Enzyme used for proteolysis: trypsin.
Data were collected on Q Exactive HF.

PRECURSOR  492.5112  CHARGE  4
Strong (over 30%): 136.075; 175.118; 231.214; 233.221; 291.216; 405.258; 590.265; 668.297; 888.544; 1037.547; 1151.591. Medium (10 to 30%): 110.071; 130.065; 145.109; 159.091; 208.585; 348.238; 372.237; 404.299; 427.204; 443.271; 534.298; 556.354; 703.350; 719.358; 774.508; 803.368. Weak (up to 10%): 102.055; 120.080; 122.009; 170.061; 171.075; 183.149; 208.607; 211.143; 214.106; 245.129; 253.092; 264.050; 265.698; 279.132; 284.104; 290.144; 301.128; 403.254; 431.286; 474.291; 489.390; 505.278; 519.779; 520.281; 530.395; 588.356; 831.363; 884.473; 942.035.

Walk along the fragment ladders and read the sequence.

Since the precursor at m/z 492.5112 has charge 4+, its neutral mass is 1966.016 Da.

The y series goes from the C-terminus, and its starting value is water plus a proton (19.018):
y1 175.118: +156.100 = R
y2 290.144: +115.026 = D
y3 427.204: +137.060 = H
y4 590.265: +163.061 = Y
y5 703.350: +113.085 = L/I
From the last y ion up to MH+: 1263.67 = a gap that this step does not resolve

b series read N-terminus first; origin at a proton (1.007):
b? 774.508: +773.501 = a gap that this step does not resolve
b? 888.544: +114.036 = N
b? 1037.547: +149.003 = C(+45.99)
b? 1151.591: +114.044 = N

Joining the ladders at b 1151.591 and y 703.350: 113.09 = L/I

Reading, N- to C-terminus: (773.501 Da)NC(+45.99)NLLYHDR (unresolved stretches are given as masses). Read L as L or I.

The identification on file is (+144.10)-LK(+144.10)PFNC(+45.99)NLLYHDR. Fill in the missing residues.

(+144.10)-LK(+144.10)PF accounts for the 773.501 gap (calc. 773.504).
Peptide mass: 1966.016 Da (calculated).

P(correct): 0.99
Interpreted peaks: 888.544: b5, 1151.591: b7, 590.265: y4, 1037.547: b6, 136.075: imm(Y), 175.118: y1, 774.508: b4, 145.109: cleaved tag, 703.350: y5, 427.204: y3, 110.071: imm(H), 214.106: y3^2, 301.128: int YH, 290.144: y2, 253.092: int HD, 265.698: b2^2, 120.080: imm(F), 245.129: int PF